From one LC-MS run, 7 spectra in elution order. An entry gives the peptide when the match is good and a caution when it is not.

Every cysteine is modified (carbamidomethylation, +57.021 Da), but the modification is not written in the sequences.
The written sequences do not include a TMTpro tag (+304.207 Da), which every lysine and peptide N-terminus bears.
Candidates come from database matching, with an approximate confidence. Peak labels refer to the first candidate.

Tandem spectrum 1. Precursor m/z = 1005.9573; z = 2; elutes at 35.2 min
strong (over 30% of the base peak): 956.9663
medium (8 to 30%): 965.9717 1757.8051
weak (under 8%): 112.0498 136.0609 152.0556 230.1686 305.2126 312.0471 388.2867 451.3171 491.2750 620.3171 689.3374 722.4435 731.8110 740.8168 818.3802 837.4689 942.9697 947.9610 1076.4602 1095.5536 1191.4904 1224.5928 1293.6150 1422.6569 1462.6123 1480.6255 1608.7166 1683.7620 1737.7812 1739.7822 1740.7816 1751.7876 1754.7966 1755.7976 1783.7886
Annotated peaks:
- y1, 451.3171
- y3, 722.4435
- y4, 837.4689
- y6, 1095.5536
- y7, 1224.5928
- b2, 491.2750
- b3, 620.3171
- y8-H3PO4, 1293.6150
- y9-H3PO4, 1422.6569
- b4-H3PO4, 689.3374
- b5-H3PO4, 818.3802
- b7-H3PO4, 1076.4602
- b8-H3PO4, 1191.4904
- b10-H3PO4, 1462.6123
- b10-H3PO4^2, 731.8110
- precursor-H3PO4^2, 956.9663
- intact tag, 305.2126
Candidate: GEES(ph)EEEDRDK
Reliability: firm, 99%

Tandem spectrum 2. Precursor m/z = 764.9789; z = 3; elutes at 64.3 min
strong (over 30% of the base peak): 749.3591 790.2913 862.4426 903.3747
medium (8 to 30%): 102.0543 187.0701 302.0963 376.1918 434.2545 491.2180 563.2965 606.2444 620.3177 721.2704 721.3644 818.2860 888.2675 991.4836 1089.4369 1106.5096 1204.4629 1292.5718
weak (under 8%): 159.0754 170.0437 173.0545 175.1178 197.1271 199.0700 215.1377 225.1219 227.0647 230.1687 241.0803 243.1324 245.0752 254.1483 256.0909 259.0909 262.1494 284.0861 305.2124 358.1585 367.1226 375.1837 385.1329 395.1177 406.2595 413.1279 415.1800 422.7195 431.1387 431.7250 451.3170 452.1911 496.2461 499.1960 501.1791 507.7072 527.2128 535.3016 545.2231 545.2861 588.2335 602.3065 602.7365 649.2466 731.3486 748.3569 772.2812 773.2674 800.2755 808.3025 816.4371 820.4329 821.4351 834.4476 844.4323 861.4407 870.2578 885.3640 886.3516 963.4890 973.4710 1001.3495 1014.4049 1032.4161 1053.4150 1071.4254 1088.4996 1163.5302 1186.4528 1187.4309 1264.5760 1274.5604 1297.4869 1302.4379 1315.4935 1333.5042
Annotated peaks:
- y1, 175.1178
- y2, 262.1494
- y3, 376.1918
- y4, 491.2180
- y5, 606.2444
- y6, 721.2704
- y7, 888.2675
- y8, 1001.3495
- y8^2, 501.1791
- y11, 1302.4379
- b1, 434.2545
- b2, 563.2965
- b3, 620.3177
- b4, 749.3591
- b5, 862.4426
- b6, 991.4836
- b7, 1106.5096
- b8, 1163.5302
- b9, 1292.5718
- y5-H2O, 588.2335
- y7-H3PO4, 790.2913
- y7-H2O, 870.2578
- y8-H3PO4, 903.3747
- y8-H3PO4^2, 452.1911
- y9-H3PO4, 1032.4161
- y10-H3PO4, 1089.4369
- y10-H3PO4^2, 545.2231
- y11-H3PO4, 1204.4629
- y11-H3PO4^2, 602.7365
- y12-H3PO4, 1333.5042
- b2-H2O, 545.2861
- b3-H2O, 602.3065
- b4-H2O, 731.3486
- b5-H2O, 844.4323
- b6-H2O, 973.4710
- b7-H2O, 1088.4996
- b9-H2O, 1274.5604
- a1, 406.2595
- a2, 535.3016
- a4, 721.3644
- a5, 834.4476
- a6, 963.4890
- a9, 1264.5760
- internal EG-CO, 159.0754
- internal DG, 173.0545
- internal EG, 187.0701
- internal EL-CO, 215.1377
- internal EL-H2O, 225.1219
- internal ED-H2O, 227.0647
- internal EL, 243.1324
- internal ED, 245.0752
- internal EDG-H2O, 284.0861
- internal EDG, 302.0963
- internal LED, 358.1585
- internal LEDG, 415.1800
- internal EDGE, 431.1387
- immonium E, 102.0543
- intact tag, 305.2124
Candidate: EEGELEDGEIS(ph)DDDNSR
Reliability: firm, 99%

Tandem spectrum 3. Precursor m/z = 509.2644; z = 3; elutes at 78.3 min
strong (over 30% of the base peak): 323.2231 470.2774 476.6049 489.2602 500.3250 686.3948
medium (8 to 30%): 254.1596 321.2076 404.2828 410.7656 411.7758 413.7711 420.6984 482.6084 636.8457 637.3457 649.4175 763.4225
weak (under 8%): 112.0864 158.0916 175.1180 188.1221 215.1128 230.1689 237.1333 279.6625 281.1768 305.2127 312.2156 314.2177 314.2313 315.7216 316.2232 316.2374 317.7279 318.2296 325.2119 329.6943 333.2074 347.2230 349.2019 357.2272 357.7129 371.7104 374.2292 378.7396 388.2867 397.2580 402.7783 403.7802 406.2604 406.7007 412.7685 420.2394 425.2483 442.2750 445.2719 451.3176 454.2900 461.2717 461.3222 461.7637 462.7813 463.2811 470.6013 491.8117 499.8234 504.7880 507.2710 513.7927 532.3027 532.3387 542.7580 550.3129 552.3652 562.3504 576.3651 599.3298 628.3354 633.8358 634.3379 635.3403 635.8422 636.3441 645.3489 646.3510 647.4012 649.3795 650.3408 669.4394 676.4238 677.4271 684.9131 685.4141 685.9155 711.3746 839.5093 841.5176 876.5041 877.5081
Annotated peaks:
- y1, 175.1180
- y4, 442.2750
- y6, 686.3948
- y8^2, 470.2774
- b1, 420.2394
- b4^2, 420.6984
- b6^2, 542.7580
- y1-NH3, 158.0916
- y2-NH3, 215.1128
- y4-NH3, 425.2483
- y8-NH3^2, 461.7637
- y9-H3PO4^2, 504.7880
- b2-H3PO4, 489.2602
- b4-H3PO4^2, 371.7104
- precursor-H3PO4^3, 476.6049
- immonium R-NH3, 112.0864
- intact tag, 305.2127
Candidate: DS(ph)PRPFPLGR
Reliability: good, 95%

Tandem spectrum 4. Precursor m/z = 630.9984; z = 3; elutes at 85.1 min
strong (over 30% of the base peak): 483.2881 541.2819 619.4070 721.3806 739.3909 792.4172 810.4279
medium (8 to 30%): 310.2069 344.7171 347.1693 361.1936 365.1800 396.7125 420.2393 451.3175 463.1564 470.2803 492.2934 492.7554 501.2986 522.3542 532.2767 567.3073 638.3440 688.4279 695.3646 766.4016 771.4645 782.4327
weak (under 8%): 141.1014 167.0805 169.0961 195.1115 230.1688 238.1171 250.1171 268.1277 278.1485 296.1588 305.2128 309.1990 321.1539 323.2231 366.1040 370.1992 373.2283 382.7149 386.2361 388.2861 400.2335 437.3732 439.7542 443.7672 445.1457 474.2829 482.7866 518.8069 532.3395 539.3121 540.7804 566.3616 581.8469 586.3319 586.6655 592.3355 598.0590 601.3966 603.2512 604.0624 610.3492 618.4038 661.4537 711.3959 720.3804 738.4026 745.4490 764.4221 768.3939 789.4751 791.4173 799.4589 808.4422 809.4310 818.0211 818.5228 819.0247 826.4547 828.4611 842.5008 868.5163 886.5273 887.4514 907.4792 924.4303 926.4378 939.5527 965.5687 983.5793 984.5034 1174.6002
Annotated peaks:
- y1, 451.3175
- y2, 522.3542
- y3, 619.4070
- y3^2, 310.2069
- y5, 887.4514
- y6, 984.5034
- y6^2, 492.7554
- y7^2, 541.2819
- b1, 420.2393
- b2, 567.3073
- b3, 638.3440
- b4, 739.3909
- b5, 810.4279
- b6, 907.4792
- y3-H2O, 601.3966
- y4-H3PO4, 688.4279
- y4-H2O, 768.3939
- y4-H3PO4^2, 344.7171
- y5-H3PO4, 789.4751
- y6-H3PO4, 886.5273
- y6-H3PO4^2, 443.7672
- y7-H3PO4, 983.5793
- y7-H3PO4^2, 492.2934
- y7-H2O^2, 532.2767
- b4-H2O, 721.3806
- b5-H2O, 792.4172
- b9-H3PO4, 1174.6002
- a2, 539.3121
- a3, 610.3492
- a4, 711.3959
- a5, 782.4327
- internal AP-CO, 141.1014
- internal AP, 169.0961
- internal PP, 195.1115
- internal PPT-H2O, 278.1485
- internal PPT, 296.1588
- internal PTS(ph), 366.1040
- internal PPTS(ph), 463.1564
- intact tag, 305.2128
Candidate: DFATAPPTS(ph)PAK
Reliability: firm, 99%

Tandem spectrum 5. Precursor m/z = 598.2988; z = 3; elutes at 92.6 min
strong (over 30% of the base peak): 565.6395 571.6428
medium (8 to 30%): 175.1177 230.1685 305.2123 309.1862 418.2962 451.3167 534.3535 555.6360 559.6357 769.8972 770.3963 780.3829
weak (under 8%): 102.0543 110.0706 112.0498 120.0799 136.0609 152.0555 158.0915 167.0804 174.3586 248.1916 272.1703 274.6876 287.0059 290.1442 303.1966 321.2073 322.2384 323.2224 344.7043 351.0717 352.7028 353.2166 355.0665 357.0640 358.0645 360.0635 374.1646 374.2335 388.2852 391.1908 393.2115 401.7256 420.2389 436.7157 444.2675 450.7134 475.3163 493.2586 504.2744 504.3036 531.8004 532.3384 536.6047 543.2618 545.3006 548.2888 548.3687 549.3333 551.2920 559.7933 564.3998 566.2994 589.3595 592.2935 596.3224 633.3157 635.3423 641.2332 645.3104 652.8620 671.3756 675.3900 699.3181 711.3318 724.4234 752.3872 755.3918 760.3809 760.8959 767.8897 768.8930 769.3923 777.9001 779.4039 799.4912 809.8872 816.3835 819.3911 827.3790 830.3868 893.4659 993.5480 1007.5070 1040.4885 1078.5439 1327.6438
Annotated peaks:
- y1, 175.1177
- y2, 290.1442
- y3, 391.1908
- y4, 504.2744
- y5, 633.3157
- y6, 780.3829
- y7, 893.4659
- y8, 1007.5070
- y9, 1078.5439
- b5^2, 450.7134
- b8^2, 645.3104
- b11^2, 809.8872
- y1-NH3, 158.0915
- y3-NH3, 374.1646
- b3-H3PO4^2, 309.1862
- b4-H3PO4^2, 344.7043
- b5-H3PO4^2, 401.7256
- b7-H3PO4^2, 531.8004
- b8-H3PO4^2, 596.3224
- b9-H3PO4^2, 652.8620
- b11-H3PO4^2, 760.8959
- precursor-H3PO4^3, 565.6395
- precursor-H2O^3, 592.2935
- immonium E, 102.0543
- immonium F, 120.0799
- intact tag, 305.2123
Candidate: RSS(ph)ANLFEITDR
Reliability: fair, 65%
Could also be: RS(ph)SANLFEITDR (speculative, 35%)

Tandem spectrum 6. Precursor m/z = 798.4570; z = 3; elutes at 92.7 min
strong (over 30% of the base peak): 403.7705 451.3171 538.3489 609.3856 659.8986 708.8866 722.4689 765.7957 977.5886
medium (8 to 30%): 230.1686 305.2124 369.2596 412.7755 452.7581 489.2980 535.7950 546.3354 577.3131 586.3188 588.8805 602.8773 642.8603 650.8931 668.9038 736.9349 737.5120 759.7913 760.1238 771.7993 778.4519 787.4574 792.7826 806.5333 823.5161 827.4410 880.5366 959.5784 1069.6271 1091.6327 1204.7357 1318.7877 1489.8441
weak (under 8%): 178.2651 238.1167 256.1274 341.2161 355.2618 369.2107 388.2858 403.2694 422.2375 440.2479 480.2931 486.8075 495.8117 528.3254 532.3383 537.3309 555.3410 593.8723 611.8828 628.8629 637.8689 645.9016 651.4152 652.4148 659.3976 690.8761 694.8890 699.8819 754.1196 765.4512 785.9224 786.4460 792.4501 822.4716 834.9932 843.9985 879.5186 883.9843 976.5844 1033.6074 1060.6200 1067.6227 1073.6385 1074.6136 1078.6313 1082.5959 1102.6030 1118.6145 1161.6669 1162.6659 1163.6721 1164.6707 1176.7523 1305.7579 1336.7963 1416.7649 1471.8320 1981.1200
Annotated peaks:
- y1, 451.3171
- y2, 538.3489
- y3, 609.3856
- y4, 722.4689
- y5, 823.5161
- y6, 880.5366
- y7, 977.5886
- y7^2, 489.2980
- y8, 1091.6327
- y10, 1305.7579
- y12, 1489.8441
- b1, 737.5120
- b1^2, 369.2596
- b2^2, 452.7581
- b7, 1416.7649
- b7^2, 708.8866
- b9^2, 785.9224
- y7-H2O, 959.5784
- y7-H2O^2, 480.2931
- y8-NH3, 1074.6136
- y12-H2O, 1471.8320
- b2-H3PO4, 806.5333
- b2-H3PO4^2, 403.7705
- b4-H3PO4^2, 495.8117
- b4-H2O^2, 535.7950
- b5-H3PO4^2, 546.3354
- b5-H2O^2, 586.3188
- b6-H3PO4^2, 602.8773
- b6-H2O^2, 642.8603
- b7-H3PO4, 1318.7877
- b7-H3PO4^2, 659.8986
- b7-H2O^2, 699.8819
- b9-H3PO4^2, 736.9349
- b10-H3PO4^2, 787.4574
- b10-H2O^2, 827.4410
- b11-H3PO4^2, 843.9985
- b11-H2O^2, 883.9843
- b12-H3PO4^2, 879.5186
- precursor-H3PO4^3, 765.7957
- precursor-H2O^3, 792.4501
- precursor-NH3^3, 792.7826
- internal PGT-H2O, 238.1167
- internal PGT, 256.1274
- internal PGTL, 369.2107
- internal PGTLA, 440.2479
- intact tag, 305.2124
Candidate: KS(ph)PSTINPGTLASK
Reliability: firm, 99%

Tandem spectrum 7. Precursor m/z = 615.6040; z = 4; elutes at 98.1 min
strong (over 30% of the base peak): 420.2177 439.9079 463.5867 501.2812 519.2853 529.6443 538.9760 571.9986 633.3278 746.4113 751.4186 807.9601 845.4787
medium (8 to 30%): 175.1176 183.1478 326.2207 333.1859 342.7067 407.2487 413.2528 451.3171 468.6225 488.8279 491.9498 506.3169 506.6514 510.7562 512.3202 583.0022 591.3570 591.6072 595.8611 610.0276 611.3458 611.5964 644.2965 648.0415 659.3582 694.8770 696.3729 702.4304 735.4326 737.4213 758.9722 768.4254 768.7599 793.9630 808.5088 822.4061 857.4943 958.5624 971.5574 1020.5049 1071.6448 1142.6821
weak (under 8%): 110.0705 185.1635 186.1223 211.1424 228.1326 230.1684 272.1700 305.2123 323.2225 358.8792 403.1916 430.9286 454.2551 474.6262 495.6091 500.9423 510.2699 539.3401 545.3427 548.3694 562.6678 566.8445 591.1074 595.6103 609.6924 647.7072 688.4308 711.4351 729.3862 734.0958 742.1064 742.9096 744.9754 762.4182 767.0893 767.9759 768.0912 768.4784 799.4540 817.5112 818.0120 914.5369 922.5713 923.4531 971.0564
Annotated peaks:
- y1, 175.1176
- y3, 333.1859
- y4, 420.2177
- y5, 519.2853
- y6, 633.3278
- y7, 746.4113
- y8, 845.4787
- y9, 958.5624
- y10, 1071.6448
- y11, 1142.6821
- b3^3, 358.8792
- b5^2, 659.3582
- b5^3, 439.9079
- b6^2, 694.8770
- b6^3, 463.5867
- b7^2, 751.4186
- b7^3, 501.2812
- b8^2, 807.9601
- b8^3, 538.9760
- b9^2, 857.4943
- b9^3, 571.9986
- b10^3, 609.6924
- b11^2, 971.0564
- b11^3, 647.7072
- y4-NH3, 403.1916
- y7-NH3, 729.3862
- b3-H3PO4^2, 488.8279
- b7-H3PO4^2, 702.4304
- b7-NH3^2, 742.9096
- b8-H3PO4^2, 758.9722
- b8-NH3^2, 799.4540
- b9-H3PO4^2, 808.5088
- precursor-H3PO4^4, 591.1074
- precursor-NH3^4, 611.3458
- internal LN, 228.1326
- intact tag, 305.2123
- precursor-H3PO4^4 iso1, 591.3570
- precursor-H3PO4^4 iso2, 591.6072
- precursor-NH3^4 iso1, 611.5964
- b11^3 iso1, 648.0415
- b11^2 iso1, 971.5574
Candidate: KRT(ph)QDALIVLNVSGTR
Reliability: firm, 99%

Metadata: The proteins had been digested by trypsin. Spectra were acquired by HCD fragmentation.